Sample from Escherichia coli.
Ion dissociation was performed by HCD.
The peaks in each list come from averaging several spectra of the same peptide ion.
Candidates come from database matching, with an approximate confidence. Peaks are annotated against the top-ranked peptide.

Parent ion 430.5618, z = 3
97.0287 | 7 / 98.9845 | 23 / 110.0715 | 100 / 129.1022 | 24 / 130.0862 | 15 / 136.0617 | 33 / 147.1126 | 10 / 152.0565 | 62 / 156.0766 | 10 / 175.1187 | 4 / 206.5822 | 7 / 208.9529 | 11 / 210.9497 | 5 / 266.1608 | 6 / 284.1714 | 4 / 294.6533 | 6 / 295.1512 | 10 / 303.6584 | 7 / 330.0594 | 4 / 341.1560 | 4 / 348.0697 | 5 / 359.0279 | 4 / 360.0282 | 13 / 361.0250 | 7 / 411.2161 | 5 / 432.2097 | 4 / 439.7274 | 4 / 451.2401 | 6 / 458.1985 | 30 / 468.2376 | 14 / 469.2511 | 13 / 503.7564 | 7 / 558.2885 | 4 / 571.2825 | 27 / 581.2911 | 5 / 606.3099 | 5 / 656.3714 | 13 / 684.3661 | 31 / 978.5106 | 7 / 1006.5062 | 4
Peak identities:
Imm-H: 110.0715
y1-H2O+: 129.1022
y1-NH3+: 130.0862
y1+: 147.1126
y2-H2O+: 266.1608
y2+: 284.1714
y6++: 303.6584
b6++: 411.2161
b7++: 439.7274
b3+: 458.1985
b8++: 468.2376
y5+: 469.2511
b9++: 503.7564
b4+: 571.2825
y6+: 606.3099
a5+: 656.3714
b5+: 684.3661
a9+: 978.5106
b9+: 1006.5062
Rank 1: RE[Carbamidomethyl]DLLHGGAHK (0.40); else RED[Carbamidomethyl]LLHGGAHK (0.30); else [Carbamidomethyl]-REDLLHGGAHK (0.30)
Too few site-determining ions to place the modification firmly.
Source protein: Tryptophan synthase beta chain (trpB, P0A879); Position in protein: 77-87; Organism: Escherichia coli